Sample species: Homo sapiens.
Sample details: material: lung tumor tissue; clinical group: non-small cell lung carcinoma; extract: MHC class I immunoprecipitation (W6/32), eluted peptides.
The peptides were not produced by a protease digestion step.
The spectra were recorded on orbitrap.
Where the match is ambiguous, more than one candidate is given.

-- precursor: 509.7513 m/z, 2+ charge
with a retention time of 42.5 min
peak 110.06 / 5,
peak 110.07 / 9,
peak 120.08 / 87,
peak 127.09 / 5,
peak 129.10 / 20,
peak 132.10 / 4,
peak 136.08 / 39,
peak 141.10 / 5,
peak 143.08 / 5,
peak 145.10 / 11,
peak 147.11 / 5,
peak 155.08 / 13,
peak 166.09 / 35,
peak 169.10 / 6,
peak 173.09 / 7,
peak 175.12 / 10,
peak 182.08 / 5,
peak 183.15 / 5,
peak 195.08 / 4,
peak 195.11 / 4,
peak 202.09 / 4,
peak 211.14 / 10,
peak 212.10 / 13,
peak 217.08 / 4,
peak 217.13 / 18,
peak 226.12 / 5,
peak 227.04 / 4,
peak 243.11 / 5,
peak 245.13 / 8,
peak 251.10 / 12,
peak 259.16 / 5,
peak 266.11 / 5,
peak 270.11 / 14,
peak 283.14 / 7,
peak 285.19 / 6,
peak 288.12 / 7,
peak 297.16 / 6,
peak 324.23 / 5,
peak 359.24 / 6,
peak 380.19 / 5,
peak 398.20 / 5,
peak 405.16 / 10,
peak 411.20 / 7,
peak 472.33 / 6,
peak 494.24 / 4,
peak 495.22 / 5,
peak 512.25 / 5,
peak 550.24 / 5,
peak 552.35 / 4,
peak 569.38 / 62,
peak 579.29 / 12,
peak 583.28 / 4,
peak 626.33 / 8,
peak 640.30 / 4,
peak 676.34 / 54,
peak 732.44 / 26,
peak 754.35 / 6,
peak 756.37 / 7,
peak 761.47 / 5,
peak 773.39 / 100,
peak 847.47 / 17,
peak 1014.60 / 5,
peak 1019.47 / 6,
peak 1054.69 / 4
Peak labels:
120.08 imm(F)
166.09 y1
195.08 b2-NH3
212.10 b2
243.11 AGN internal
266.11 b3-NH3
283.14 b3
297.16 PAQ internal
398.20 PAQT internal
411.20 b4
494.24 b5-H2O
495.22 b5-NH3
512.25 b5
583.28 b6
640.30 b7
754.35 b8
Plausible peptides:
1) NPAQTAGNVF [99%]
Modified residues: none
Chemical formula: C44H67N13O15
Calculated mass: 1017.4880 Da
Precursor error: +0.1 ppm
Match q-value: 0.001
Taxon: Homo sapiens
Probable second peptide in the scan: ATDYPLIAR, 2+, precursor 510.28. Ions: b2 173.09, y1 175.12, b3 288.12, y3 359.24, y4 472.33, y5 569.38, y6 732.44, y7 847.47